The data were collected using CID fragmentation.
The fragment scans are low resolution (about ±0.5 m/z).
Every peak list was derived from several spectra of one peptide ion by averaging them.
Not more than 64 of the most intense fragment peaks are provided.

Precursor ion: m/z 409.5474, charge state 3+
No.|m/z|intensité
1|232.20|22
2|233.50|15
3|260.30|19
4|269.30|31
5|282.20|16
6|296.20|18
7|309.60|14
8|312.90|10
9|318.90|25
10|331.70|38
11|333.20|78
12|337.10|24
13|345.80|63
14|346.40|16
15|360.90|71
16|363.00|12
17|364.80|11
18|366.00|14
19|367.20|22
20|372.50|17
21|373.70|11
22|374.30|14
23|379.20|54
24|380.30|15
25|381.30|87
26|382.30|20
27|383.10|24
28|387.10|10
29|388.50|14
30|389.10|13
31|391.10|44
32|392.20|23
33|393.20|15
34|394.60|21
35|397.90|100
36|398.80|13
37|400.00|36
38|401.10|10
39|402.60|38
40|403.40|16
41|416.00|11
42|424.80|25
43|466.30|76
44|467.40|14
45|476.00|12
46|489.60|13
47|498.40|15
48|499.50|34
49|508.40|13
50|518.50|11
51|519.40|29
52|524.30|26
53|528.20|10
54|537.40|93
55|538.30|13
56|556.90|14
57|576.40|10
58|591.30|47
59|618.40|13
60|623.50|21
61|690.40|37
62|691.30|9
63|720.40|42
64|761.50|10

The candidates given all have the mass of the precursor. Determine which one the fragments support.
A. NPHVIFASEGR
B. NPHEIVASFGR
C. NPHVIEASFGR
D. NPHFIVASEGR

B, peptide NPHEIVASFGR. Series b and y, matched ions: 8 for A, 17 for B, 15 for C and 10 for D.

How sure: firm
Fragment annotation: 232.20 -> y2, 379.20 -> y3, 466.30 -> y4, 537.40 -> y5, 269.30 -> y5(2+), 318.90 -> y6(2+), 508.40 -> y9(2+), 556.90 -> y10(2+), 591.30 -> b5, 296.20 -> b5(2+), 690.40 -> b6, 345.80 -> b6(2+), 761.50 -> b7, 381.30 -> b7(2+), 424.80 -> b8(2+), 498.40 -> b9(2+), 380.30 -> y3 isotope, 467.40 -> y4 isotope, 538.30 -> y5 isotope, 691.30 -> b6 isotope